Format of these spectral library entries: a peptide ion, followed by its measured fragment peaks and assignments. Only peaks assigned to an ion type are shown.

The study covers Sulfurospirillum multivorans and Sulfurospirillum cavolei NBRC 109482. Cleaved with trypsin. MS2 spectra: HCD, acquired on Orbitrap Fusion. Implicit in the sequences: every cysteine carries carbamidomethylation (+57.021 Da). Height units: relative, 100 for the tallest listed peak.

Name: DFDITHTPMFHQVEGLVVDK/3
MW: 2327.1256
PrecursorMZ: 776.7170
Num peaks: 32
110.0714 65 imm(H)
120.0808 41 imm(F)
129.1023 48 y1-H2O
130.0863 24 y1-NH3
147.1128 44 y1
235.1077 61 a2
239.1139 33 int TH
262.1397 65 y2
263.1026 34 b2
340.1614 17 int THT
361.2082 43 y3
378.1295 100 b3
460.2767 16 y4
562.3091 21 y10++
630.3828 20 y6
671.7986 17 b11++
735.8278 37 b12++
749.8907 30 y13++
759.4260 28 y7
785.3622 16 b13++
800.4144 29 y14++
830.3693 39 b7
858.4938 44 y8
859.9390 16 y15-H2O++
868.9442 22 y15++
878.3940 33 b15++
919.4678 28 y16++
934.9368 30 b16++
984.4711 14 b17++
986.5527 26 y9
1205.5294 26 b10
1498.7743 19 y13
Conf.: 0.99

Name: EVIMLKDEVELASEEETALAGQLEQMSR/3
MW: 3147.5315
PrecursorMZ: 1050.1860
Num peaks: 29
175.1190 9 y1
201.1232 6 a2
217.0819 5 int SE
229.1183 11 b2
259.0924 8 int EE
262.1509 14 y2
342.2023 10 b3
346.1243 6 int SEE
393.1913 12 y3
473.2430 8 b4
521.2504 18 y4
586.3276 6 b5
650.2936 22 y5
650.3449 5 b11++
763.3776 20 y6
829.4497 4 b7
891.4365 12 y7
931.4308 6 y8-NH3
948.4573 100 y8
958.4920 9 b8
1019.4946 63 y9
1057.5621 11 b9
1132.5789 32 y10
1186.6023 12 b10
1203.6182 14 y11
1299.6875 10 b11
1304.6636 8 y12
1370.7246 11 b12
1433.7047 5 y13
Conf.: 0.99

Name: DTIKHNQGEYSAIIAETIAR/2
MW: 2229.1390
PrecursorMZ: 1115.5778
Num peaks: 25
175.1189 11 y1
242.1862 10 int IK
252.1089 7 int HN
312.1553 11 b3-H2O
460.2877 16 y4
577.3096 53 b5-H2O
595.3197 11 b5
660.3682 22 y6
709.3633 18 b6
773.4516 17 y7
837.4224 20 b7
886.5370 10 y8
886.9505 100 y16++
950.9980 63 y17++
1007.5396 10 y18++
1023.4868 11 b9
1044.6049 16 y10
1058.0634 31 y19++
1106.5719 48 parent-H2O++
1107.0671 100 parent-NH3++
1207.6678 19 y11
1393.7332 36 y13
1521.7917 22 y14
1635.8344 35 y15
1772.8923 27 y16
Conf.: 0.99

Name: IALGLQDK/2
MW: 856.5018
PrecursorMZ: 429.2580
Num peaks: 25
129.1024 15 y1-H2O
130.0864 7 y1-NH3
143.1180 7 int LG-CO
147.1130 14 y1
157.1337 97 a2
171.1130 11 int LG
185.1286 74 b2
242.1501 17 int LQ
244.0930 14 int QD
262.1399 25 y2
284.1970 9 int LGL
299.1715 9 int GLQ
327.2393 8 a4
355.2343 7 b4
357.1771 6 int LQD
372.1881 22 y3-H2O
373.1720 30 y3-NH3
390.1987 26 y3
412.2559 7 int LGLQ
414.1988 10 int GLQD
503.2832 19 y4
543.2784 4 y5-NH3
560.3049 87 y5
673.3892 100 y6
744.4265 81 y7
Conf.: 0.99

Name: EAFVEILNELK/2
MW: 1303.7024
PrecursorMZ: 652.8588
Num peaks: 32
120.0809 54 imm(F)
129.1023 6 y1-H2O
130.0863 4 y1-NH3
147.1129 8 y1
173.0921 21 a2
183.0766 13 b2-H2O
201.0871 40 b2
201.1234 6 int VE-CO
219.1492 27 int FV-CO
229.1184 11 int VE
244.0928 5 int NE
247.1441 11 int FV
260.1969 10 y2
330.1449 17 b3-H2O
348.1555 26 b3
357.1769 10 int LNE
371.2290 5 y3-H2O
376.1868 7 int FVE
389.2396 5 y3
419.2292 3 a4
429.2134 13 b4-H2O
447.2241 4 b4
470.2613 8 int EILN
486.2562 4 y4-NH3
503.2830 25 y4
558.2565 8 b5-H2O
616.3672 37 y5
729.4516 45 y6
840.4838 15 y7-H2O
858.4941 100 y7
957.5626 45 y8
1104.6310 17 y9
Conf.: 0.99